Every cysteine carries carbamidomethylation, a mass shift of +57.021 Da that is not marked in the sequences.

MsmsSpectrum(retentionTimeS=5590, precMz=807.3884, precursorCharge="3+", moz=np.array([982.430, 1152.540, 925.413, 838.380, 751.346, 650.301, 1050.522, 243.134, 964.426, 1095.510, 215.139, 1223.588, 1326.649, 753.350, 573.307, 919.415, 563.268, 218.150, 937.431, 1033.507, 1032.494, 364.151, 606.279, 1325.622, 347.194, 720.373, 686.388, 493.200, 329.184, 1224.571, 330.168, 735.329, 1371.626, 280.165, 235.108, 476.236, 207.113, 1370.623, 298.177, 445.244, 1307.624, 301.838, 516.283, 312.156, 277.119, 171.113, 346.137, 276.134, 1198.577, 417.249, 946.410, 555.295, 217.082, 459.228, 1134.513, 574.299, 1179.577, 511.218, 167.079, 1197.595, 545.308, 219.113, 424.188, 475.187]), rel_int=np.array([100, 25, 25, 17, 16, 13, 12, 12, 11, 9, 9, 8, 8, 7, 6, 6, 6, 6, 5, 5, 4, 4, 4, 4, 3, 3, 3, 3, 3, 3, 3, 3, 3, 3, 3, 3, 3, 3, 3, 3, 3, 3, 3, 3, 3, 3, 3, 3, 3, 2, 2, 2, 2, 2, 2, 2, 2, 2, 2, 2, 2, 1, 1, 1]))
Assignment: LESFEFPSLFAGIGSSTSSEEAK
How sure: 99%
Elemental formula: C108H162N24O39
Mass error: +0.1 ppm
Explained intensity: 86%
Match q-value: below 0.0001
Protein's organism: Sordaria macrospora
Observed mass: 2419.143 Da
Order not fixed by the main ion series: L1-E2, F4-E5, P7-S8, A22-K23
Peak annotations:
mz,ion
218.150,y2
347.194,y3
476.236,y4
563.268,y5
650.301,y6
751.346,y7
838.380,y8
925.413,y9
982.430,y10
1095.510,y11
1152.540,y12
1223.588,y13
243.134,b2
330.168,b3
606.279,b5
753.350,b6
937.431,b8
1050.522,b9
1197.595,b10
329.184,y3-18
964.426,y10-18
312.156,b3-18
459.228,b4-18
735.329,b6-18
919.415,b8-18
1032.494,b9-18
1179.577,b10-18
1307.624,b12-18
215.139,a2
171.113,internal GI
207.113,internal SF-28
217.082,internal ES
219.113,internal FA
235.108,internal SF
276.134,internal FAG
277.119,internal FE
280.165,internal PSL-18
298.177,internal PSL
364.151,internal ESF
424.188,internal FEF
445.244,internal FPSL
511.218,internal SFEF
516.283,internal PSLFA
573.307,internal PSLFAG

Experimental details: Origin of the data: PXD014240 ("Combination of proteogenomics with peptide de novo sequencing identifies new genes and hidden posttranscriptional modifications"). Species: Sordaria macrospora. Sample conditions: strain: R19027 (wild type); genotype: wild type; genome: PRJNA391581; material: mycelium; time: 7 days; medium: BMM liquid medium; method: trypsin digestion, pH 8. Digestion enzyme: trypsin.